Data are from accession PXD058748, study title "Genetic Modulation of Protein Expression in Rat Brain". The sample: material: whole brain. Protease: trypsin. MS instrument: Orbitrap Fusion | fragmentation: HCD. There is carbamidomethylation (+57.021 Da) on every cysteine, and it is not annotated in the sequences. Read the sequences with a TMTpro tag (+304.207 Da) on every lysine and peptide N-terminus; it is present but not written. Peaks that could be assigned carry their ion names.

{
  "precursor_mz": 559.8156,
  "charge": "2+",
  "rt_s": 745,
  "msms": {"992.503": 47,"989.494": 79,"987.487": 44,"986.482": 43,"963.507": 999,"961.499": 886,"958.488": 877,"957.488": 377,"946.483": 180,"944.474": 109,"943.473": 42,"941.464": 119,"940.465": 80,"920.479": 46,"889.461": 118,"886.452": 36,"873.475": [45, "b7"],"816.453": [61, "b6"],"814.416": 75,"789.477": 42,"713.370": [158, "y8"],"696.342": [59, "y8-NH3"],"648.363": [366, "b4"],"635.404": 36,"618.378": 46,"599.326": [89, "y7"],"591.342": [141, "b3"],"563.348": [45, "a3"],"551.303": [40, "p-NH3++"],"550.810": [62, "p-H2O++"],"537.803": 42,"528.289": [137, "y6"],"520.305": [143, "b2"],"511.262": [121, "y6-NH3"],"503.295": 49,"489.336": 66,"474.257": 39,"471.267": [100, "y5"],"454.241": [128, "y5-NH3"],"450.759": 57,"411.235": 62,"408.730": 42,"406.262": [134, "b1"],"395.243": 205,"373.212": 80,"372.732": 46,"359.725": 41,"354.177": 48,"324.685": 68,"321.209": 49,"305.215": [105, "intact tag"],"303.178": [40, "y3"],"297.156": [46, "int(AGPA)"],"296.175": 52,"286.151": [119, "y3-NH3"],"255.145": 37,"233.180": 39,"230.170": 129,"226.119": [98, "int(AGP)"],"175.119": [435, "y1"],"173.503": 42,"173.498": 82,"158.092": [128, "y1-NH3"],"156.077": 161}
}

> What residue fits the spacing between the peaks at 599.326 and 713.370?
With a residue mass of 114.043, asparagine (N) matches the gap of 114.044.

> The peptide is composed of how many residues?
It has 9 residues.

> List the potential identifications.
{"TNAGPAGAR": 0.99}

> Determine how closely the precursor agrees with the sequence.
The expected m/z is 559.8155, making the error +0.2 ppm.

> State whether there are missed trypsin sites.
No site was missed.

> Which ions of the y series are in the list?
y1, y3, y5, y6, y7 and y8.